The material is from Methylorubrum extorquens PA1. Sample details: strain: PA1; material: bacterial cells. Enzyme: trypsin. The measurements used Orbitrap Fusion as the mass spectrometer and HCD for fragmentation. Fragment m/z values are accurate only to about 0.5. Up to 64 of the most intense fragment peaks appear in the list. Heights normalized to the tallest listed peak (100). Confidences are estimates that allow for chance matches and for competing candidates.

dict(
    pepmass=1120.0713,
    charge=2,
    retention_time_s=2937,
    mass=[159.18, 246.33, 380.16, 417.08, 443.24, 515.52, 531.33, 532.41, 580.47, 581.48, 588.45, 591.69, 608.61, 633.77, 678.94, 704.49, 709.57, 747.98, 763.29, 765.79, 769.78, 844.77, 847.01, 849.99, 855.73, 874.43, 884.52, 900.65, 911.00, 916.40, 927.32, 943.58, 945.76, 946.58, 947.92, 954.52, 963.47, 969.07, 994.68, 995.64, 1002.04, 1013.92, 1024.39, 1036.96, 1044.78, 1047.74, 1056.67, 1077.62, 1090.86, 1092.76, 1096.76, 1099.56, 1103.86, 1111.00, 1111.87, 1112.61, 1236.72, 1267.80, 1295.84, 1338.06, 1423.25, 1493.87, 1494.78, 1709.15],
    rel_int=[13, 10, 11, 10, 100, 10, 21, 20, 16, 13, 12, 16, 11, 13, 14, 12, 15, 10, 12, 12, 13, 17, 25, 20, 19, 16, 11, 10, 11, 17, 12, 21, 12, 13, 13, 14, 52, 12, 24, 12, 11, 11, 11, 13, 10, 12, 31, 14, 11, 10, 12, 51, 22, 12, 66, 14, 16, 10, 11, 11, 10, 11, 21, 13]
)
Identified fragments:
- 963.47: y17 2+
- 531.33: b4
- 844.77: y7
- 874.43: b8
- 1236.72: y10
- 1709.15: y15
- 159.18: imm. W
- 969.07: b17 2+
- 945.76: y8
- 1111.00: prec-H2O 2+
- 1493.87: y13
- 515.52: y4
Top hit: KWTDQSGAEKYTTEVVLQR (0.99)
Modifications: none
Theoretical neutral mass: 2238.1281 Da
Error: -0.0 ppm
Intensity explained: 18%
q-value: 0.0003
Measured neutral mass: 2238.128 Da
Stretches of unproven order: K1-W2, T3-D4, Q5-S6, G7-A8, K10-Y11, T13-V15, V16-L17, Q18-R19